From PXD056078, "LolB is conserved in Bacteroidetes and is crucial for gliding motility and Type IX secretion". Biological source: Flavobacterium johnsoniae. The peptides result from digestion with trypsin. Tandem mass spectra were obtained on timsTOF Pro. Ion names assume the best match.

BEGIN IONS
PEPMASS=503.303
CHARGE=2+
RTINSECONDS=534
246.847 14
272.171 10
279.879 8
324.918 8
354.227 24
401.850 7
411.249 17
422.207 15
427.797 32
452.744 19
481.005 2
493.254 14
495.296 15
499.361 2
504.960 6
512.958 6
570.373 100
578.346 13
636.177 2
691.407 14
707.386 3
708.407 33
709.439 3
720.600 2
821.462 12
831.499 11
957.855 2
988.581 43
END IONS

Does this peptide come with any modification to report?
No, there is none to report.

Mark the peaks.
272.17,y2
570.37,y5
821.46,y7
493.25,b5
831.50,b8

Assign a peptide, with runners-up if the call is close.
* LANHGLKPR | secure